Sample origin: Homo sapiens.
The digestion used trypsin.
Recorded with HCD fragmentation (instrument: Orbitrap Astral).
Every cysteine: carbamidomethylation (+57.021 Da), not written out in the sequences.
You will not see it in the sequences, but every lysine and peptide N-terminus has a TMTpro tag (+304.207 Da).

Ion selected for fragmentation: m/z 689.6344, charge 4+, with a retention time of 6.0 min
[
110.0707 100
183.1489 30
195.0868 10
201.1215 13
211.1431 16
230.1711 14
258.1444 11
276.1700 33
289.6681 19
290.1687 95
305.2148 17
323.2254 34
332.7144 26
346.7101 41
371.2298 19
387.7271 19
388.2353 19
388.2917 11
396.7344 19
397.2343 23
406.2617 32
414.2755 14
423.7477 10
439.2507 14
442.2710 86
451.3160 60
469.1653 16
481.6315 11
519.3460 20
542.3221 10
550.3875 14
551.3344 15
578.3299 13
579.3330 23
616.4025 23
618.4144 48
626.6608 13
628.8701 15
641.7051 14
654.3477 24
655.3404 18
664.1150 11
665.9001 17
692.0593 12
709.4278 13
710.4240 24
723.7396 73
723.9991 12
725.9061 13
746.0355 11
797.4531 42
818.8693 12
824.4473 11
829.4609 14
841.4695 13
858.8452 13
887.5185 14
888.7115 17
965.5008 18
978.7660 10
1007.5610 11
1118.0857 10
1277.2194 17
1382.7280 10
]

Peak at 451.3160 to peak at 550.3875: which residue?
Observed difference: 99.0715. Matching residue: valine (V). Residue mass: 99.0684.

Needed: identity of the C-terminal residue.
Lysine (K).

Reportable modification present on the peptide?
No modification to report.

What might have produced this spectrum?
HHITPLLSAVYEGHVSCVK (confidence 99%)

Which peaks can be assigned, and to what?
110.0707 [H immonium], 290.1687 [b2++], 442.2710 [b1+], 451.3160 [y1+], 797.4531 [y4+], 346.7101 [b3++], 183.1489 [internal-PL-CO], 710.4240 [y3+], 397.2343 [b4++], 579.3330 [b2+], 388.2353 [b4-H2O++], 371.2298 [internal-LSAV], 305.2148 [intact tag], 211.1431 [internal-PL], 551.3344 [a2+], 628.8701 [b9-H2O++], 550.3875 [y2+], 414.2755 [a1+], 201.1215 [internal-LS], 824.4473 [b12-H2O++], 258.1444 [internal-SAV], 1382.7280 [y9+], 195.0868 [internal-GH]

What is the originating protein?
Myotrophin (MTPN, P58546), residues 67 to 85.

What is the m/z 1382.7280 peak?
At m/z 1382.7280: y9+, corresponding to the last 9 residues (YEGHVSCVK), charge 1+.

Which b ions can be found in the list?
b1, b2, b3 and b4.